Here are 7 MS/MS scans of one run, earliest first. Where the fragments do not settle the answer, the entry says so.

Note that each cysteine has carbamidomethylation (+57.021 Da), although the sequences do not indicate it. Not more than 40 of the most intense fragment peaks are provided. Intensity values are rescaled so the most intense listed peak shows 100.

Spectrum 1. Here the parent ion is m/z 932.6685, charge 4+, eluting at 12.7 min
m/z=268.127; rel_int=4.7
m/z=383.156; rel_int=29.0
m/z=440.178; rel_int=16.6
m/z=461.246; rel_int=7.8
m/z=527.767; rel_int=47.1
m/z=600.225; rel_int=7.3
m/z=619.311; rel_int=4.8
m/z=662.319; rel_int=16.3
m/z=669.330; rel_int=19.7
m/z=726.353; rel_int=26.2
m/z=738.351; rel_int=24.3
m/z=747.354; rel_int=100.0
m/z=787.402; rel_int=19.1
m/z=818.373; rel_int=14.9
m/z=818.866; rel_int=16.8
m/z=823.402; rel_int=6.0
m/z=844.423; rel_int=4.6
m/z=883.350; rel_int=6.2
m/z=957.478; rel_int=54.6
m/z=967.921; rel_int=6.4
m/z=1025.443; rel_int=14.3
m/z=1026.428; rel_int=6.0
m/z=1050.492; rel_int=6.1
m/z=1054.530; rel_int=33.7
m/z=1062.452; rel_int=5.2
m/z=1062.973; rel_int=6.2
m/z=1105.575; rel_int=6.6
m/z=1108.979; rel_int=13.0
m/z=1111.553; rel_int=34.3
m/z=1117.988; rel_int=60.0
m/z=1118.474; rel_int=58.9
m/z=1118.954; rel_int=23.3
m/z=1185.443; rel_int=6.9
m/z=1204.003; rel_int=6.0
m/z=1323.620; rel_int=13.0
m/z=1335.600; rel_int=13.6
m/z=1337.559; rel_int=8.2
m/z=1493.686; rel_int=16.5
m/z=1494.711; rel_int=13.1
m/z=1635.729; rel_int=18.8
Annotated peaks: y4 = 461.246, y6 = 619.311, y8 = 787.402, y9 = 844.423, y10 = 957.478, y11 = 1054.530, y11 2+ = 527.767, y12 = 1111.553, y14 = 1323.620, y14 2+ = 662.319, y16 = 1493.686, y16 2+ = 747.354, b7 = 669.330, b8 = 726.353, b9 = 823.402, b12 = 1050.492, b15 = 1335.600, b18 = 1635.729, b18 2+ = 818.373, b21 2+ = 967.921, b22 2+ = 1025.443, b24 2+ = 1117.988, b29 2+ = 1337.559, y16-H2O 2+ = 738.351, b24-H2O 2+ = 1108.979, int(GPP(ox)) = 268.127, int(P(ox)GPD) = 383.156, int(P(ox)GPDG) = 440.178, int(P(ox)GEDGQ) = 600.225
Match: VGDRGP(ox)AGPP(ox)GGP(ox)GDKGDP(ox)GEDGQP(ox)GPDGPP(ox)GPAGTTGQR [0.35]

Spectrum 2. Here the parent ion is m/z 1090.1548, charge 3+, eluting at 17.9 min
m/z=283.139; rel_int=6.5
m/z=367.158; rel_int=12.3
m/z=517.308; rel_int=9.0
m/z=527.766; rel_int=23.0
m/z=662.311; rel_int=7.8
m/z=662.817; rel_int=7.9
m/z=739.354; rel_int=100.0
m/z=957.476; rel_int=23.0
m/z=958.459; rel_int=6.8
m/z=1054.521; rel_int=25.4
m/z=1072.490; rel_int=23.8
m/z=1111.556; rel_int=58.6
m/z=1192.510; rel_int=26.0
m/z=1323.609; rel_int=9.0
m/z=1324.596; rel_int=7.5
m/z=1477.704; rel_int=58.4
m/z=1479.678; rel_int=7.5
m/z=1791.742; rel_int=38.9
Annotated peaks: y10 = 957.476, y11 = 1054.521, y11 2+ = 527.766, y12 = 1111.556, y14 = 1323.609, y14 2+ = 662.311, y16 = 1477.704, y16 2+ = 739.354, b4 = 283.139, b14 = 1192.510, b20 = 1791.742, int(PGPD) = 367.158, y14 2+ isotope = 662.817
Match: GPAGPP(ox)GGP(ox)GDKGDP(ox)GEDGQPGPDGPP(ox)GPAGTTGQR [0.35]

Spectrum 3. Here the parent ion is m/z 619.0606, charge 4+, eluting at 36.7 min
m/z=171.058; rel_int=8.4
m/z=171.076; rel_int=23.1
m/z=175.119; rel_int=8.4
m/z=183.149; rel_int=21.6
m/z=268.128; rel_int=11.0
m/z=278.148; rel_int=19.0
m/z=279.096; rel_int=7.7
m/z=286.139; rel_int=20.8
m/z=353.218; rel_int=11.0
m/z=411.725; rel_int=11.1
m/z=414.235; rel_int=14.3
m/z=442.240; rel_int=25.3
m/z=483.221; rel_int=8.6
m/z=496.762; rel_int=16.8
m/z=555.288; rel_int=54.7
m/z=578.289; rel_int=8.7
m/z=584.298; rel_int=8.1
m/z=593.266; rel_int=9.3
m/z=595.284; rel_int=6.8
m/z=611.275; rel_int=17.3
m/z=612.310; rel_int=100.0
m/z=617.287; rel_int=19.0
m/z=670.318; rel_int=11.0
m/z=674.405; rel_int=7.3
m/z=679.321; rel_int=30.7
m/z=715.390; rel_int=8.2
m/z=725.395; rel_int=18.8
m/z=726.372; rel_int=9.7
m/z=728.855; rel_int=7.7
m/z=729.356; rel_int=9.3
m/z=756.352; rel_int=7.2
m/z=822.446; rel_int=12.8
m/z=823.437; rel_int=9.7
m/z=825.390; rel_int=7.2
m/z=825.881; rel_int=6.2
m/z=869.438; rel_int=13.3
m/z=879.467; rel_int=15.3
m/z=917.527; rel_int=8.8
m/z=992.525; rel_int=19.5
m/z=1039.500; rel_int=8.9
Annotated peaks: y1 = 175.119, y5 = 555.288, y5 2+ = 278.148, y6 = 612.310, b8 = 725.395, b11 = 992.525, b11 2+ = 496.762, y6-NH3 = 595.284, int(P(ox)GP) = 268.128
Match: GARGPTGKP(ox)GPKGTSGGDGPP(ox)GPPGER [0.20] or GARGPTGKPGP(ox)KGTSGGDGPP(ox)GPPGER [0.10]
The doubt is over which residue is modified.

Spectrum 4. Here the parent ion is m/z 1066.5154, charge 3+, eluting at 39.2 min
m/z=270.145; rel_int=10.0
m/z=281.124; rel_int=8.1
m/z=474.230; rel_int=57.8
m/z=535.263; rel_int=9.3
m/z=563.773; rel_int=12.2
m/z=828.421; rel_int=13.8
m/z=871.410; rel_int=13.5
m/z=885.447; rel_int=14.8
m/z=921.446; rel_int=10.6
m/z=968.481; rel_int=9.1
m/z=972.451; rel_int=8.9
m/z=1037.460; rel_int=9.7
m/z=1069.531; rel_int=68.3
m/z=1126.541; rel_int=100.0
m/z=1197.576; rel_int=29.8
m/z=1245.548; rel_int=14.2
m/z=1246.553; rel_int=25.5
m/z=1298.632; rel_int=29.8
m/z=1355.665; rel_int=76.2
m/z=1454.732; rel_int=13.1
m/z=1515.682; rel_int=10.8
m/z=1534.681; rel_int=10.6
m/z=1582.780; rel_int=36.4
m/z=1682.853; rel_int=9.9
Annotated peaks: y4 = 474.230, y8 = 828.421, y9 = 885.447, y11 = 1069.531, y11 2+ = 535.263, y12 = 1126.541, y12 2+ = 563.773, y13 = 1197.576, y14 = 1298.632, y15 = 1355.665, y16 = 1454.732, y18 = 1582.780, b4-H2O = 281.124, b14-H2O = 1245.548, b14-NH3 = 1246.553
Match: GPSGPP(ox)GPDGNKGEPGVVGAVGTAGPSGPSGLP(ox)GER [0.30]

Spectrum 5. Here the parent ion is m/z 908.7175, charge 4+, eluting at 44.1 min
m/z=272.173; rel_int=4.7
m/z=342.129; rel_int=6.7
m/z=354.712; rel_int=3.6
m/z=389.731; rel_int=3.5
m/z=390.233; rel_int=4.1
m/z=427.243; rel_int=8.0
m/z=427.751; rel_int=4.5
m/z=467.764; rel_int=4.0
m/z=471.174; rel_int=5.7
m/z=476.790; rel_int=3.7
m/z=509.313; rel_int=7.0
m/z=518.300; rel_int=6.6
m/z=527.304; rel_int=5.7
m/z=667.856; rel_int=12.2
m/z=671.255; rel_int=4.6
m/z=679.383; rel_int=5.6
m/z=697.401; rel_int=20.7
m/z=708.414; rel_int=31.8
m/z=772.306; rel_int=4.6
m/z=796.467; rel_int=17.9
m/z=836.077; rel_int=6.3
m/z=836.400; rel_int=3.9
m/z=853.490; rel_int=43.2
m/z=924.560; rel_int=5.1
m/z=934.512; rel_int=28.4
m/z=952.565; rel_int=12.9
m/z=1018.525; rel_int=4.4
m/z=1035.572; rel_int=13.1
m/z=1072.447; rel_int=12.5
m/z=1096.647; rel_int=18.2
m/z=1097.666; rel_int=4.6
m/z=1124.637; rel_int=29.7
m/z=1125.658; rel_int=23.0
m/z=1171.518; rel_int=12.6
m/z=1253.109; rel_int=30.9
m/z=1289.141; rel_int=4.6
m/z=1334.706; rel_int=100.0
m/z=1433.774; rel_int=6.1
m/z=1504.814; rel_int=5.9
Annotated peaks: y2 = 272.173, y6 = 708.414, y6 2+ = 354.712, y8 = 934.512, y8 2+ = 467.764, y9 = 1035.572, y12 = 1334.706, y12 2+ = 667.856, y13 = 1433.774, y14 = 1504.814, y23 2+ = 1253.109, b5 = 509.313, b7 = 697.401, b8 = 796.467, b9 = 853.490, b9 2+ = 427.243, b10 = 952.565, b10 2+ = 476.790, b11 2+ = 527.304, b12 = 1124.637, y9-NH3 = 1018.525, b7-H2O = 679.383, b8-H2O 2+ = 389.731, b11-H2O 2+ = 518.300, b26-NH3 2+ = 1289.141, a10 = 924.560, a12 = 1096.647, int(PED) = 342.129, int(PEDE) = 471.174, int(PEDEAE) = 671.255, b8-H2O 2+ isotope = 390.233
Match: RVGPVSTVGVTAPEDEAETTQAVPTTTPEPPNKPR as its M+3 isotope [0.85]
Modifications: none; Elemental formula: C155H254N44O56; Matched intensity: 86%; Protein: Tenascin-X (TNXB, P22105)

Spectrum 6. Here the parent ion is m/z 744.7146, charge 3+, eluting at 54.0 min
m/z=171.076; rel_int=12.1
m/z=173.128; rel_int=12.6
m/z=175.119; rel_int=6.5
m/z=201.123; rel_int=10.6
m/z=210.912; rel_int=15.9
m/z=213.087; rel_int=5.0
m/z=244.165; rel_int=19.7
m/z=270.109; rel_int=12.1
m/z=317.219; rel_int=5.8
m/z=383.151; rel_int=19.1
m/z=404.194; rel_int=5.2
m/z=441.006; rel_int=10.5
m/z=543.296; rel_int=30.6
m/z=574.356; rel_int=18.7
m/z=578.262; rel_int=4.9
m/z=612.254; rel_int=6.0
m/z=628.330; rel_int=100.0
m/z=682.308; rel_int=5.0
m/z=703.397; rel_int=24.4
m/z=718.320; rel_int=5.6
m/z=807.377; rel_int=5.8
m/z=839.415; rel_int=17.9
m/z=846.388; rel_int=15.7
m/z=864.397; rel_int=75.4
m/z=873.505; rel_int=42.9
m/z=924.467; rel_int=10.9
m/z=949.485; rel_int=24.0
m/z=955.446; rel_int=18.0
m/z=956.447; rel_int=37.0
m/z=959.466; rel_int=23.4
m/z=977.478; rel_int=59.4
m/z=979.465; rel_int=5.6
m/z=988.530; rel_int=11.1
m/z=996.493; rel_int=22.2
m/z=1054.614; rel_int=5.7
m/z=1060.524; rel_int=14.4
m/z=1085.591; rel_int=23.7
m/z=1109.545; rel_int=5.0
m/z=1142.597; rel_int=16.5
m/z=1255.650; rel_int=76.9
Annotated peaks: y3 = 317.219, y6 = 574.356, y7 = 703.397, y9 = 873.505, y10 = 988.530, y11 = 1085.591, y11 2+ = 543.296, y12 = 1142.597, y13 = 1255.650, y13 2+ = 628.330, b6 = 578.262, b9 = 807.377, b9 2+ = 404.194, b10 = 864.397, b11 = 977.478, b8-H2O = 718.320, b10-H2O = 846.388, b11-H2O = 959.466, a11 = 949.485, int(P(ox)G) = 171.076, int(SL-CO) = 173.128, int(SL) = 201.123, int(PD) = 213.087, int(GPD) = 270.109
Match: GHTGPQGTAGIP(ox)GPDGLEGSLGLK [0.40]

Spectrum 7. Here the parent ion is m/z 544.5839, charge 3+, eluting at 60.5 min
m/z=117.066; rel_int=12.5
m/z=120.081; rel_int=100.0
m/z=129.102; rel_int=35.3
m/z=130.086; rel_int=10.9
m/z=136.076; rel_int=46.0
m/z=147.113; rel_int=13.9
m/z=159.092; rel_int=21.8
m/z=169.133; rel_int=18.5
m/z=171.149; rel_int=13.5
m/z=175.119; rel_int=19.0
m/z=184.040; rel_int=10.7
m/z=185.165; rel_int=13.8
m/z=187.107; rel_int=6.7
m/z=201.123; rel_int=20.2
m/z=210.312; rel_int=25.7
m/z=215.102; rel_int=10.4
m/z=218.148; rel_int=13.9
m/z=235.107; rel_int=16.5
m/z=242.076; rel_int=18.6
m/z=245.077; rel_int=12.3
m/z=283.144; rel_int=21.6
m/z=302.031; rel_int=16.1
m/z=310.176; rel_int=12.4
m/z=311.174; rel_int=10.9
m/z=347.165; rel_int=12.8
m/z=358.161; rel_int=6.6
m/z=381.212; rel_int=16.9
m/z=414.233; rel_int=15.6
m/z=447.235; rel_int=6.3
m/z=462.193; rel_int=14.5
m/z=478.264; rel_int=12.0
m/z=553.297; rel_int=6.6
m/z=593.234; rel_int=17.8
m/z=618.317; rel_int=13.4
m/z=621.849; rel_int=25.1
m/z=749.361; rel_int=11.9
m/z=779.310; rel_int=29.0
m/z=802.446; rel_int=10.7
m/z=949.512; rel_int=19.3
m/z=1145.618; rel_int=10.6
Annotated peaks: y1 = 147.113, y2 = 218.148, y3 = 381.212, y5 = 553.297, b2 = 215.102, y1-H2O = 129.102, y1-NH3 = 130.086, y2-NH3 = 201.123, b3-H2O = 310.176, a2 = 187.107, int(DLE) = 358.161, imm(F) = 120.081, imm(Y) = 136.076
Match: VDLEDFENN(deam)TAYAK as its M+2 isotope [0.45] or VDLEDFEN(deam)NTAYAK as its M+2 isotope [0.30]

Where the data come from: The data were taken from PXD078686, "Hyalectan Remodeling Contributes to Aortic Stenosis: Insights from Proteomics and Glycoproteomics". The sample analysed here came from Homo sapiens. Sample conditions: material: aortic valve leaflet; extract: 4 M guanidine hydrochloride extract (core matrisome), deglycosylated. Digested with trypsin. Spectra were recorded on Q Exactive HF using HCD fragmentation.